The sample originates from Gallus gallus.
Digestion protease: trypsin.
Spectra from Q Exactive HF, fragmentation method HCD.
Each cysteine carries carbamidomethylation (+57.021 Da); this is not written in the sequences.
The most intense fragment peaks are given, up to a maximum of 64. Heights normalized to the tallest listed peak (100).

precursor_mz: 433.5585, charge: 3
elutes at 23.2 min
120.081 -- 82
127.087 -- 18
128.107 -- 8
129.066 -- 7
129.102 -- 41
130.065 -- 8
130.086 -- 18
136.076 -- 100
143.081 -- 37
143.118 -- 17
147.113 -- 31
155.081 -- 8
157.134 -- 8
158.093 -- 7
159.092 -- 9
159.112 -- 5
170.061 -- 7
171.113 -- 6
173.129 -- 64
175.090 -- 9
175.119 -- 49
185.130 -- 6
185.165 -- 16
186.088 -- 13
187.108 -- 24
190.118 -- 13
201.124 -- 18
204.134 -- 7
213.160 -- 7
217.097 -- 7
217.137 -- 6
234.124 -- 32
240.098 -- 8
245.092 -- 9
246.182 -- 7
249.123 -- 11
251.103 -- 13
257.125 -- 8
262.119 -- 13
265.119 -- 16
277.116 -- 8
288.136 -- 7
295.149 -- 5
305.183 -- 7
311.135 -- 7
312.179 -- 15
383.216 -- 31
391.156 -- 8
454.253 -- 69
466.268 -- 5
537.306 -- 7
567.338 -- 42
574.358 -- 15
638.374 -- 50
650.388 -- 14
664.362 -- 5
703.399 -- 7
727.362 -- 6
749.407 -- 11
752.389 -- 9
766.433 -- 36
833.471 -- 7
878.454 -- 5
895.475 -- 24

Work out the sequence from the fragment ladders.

From precursor m/z 433.5585 and charge 3+, the neutral mass comes to 1297.654 Da.

y ladder as read from the C-terminus, with water plus a proton (19.018) as the base:
y1 175.119: +156.101 = R
y2 312.179: +137.060 = H
y3 383.216: +71.037 = A
y4 454.253: +71.037 = A
y5 567.338: +113.085 = L/I
y6 638.374: +71.036 = A
y7 766.433: +128.059 = Q
y8 895.475: +129.042 = E
From: last y ion; to: whole peptide (MH+); difference: 403.19 = an unresolved gap

b series, reading in from the N-terminus, initial value a proton (1.007):
b2 143.081: +142.074 = a mass that would fit A + A
b3 257.125: +114.044 = N

From b 257.125, y 895.475 and the neutral mass: 147.07 = F

From these steps alone: <gap 142.074>NFEQALAAHR. I and L are not distinguished.

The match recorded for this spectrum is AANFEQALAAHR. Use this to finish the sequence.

The gap of 142.074 is AA, calculated 142.074.
Its calculated mass is 1297.653 Da, and the precursor gives 1297.654.

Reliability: 99%
Assignments: {"175.119": "y1+", "312.179": "y2+", "383.216": "y3+", "454.253": "y4+", "567.338": "y5+", "638.374": "y6+", "766.433": "y7+", "895.475": "y8+", "143.081": "b2+", "257.125": "b3+", "158.093": "y1-NH3+", "295.149": "y2-NH3+", "749.407": "y7-NH3+", "878.454": "y8-NH3+", "240.098": "b3-NH3+", "157.134": "int(AL-CO)", "185.130": "int(AL)", "186.088": "int(AN)", "234.124": "int(NF-CO)", "249.123": "int(FE-CO)", "262.119": "int(NF)", "277.116": "int(FE)", "120.081": "F immonium"}